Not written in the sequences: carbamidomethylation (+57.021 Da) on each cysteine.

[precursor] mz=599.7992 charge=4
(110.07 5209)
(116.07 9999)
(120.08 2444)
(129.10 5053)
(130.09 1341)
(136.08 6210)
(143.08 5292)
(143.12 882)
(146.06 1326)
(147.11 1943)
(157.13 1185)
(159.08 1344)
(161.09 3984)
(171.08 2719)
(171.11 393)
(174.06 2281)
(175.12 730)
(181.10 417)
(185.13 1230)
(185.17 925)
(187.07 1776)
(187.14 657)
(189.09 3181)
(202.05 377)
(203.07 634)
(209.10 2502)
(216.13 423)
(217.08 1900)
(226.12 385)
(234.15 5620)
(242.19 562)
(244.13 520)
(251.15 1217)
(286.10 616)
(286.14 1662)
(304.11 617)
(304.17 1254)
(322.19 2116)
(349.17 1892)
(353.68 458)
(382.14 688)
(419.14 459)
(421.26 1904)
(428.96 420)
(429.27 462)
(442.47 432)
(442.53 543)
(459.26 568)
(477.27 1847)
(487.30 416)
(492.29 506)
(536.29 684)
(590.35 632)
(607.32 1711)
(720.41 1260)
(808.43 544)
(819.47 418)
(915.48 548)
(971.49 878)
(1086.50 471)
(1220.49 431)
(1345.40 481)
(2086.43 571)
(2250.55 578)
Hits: {"STDAVIHALVSDTDYW[Dioxidation]IKDSK": "fairly high, 90%"}
PTMs: dioxidation on W16
Theoretical neutral mass: 2395.1543 Da
Matched intensity: 50%
Bond coverage: 10 of 20
Source protein: Ferritin/DPS domain-containing protein (HMPREF9195_00594, A0AA87NTL7)
Protein positions: 89-109
Precursor neutral mass: 2395.168 Da
Stretches of unproven order: S1-T2, A4-T13
Marked peaks: 110.07 (Imm-H), 129.10 (y1-H2O), 130.09 (y1-NH3), 136.08 (Imm-Y), 147.11 (y1), 161.09 (a2), 171.08 (b2-H2O), 189.09 (b2), 216.13 (y2-H2O), 234.15 (y2), 286.10 (b3-H2O), 286.14 (int. DAV), 304.11 (b3), 322.19 (int. IHA), 349.17 (y3), 353.68 (b7-H2O++), 419.14 (int. SDTD), 421.26 (int. AVIH), 459.26 (y4-H2O), 477.27 (y4), 590.35 (y5), 808.43 (y6), 971.49 (y7), 1086.50 (y8)

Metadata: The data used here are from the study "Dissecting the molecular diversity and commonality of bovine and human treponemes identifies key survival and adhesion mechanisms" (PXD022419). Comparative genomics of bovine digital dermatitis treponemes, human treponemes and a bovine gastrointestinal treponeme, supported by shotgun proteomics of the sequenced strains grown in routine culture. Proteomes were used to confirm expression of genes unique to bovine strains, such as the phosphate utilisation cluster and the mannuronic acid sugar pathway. enzyme=trypsin. Measurements were performed with Q Exactive as the instrument.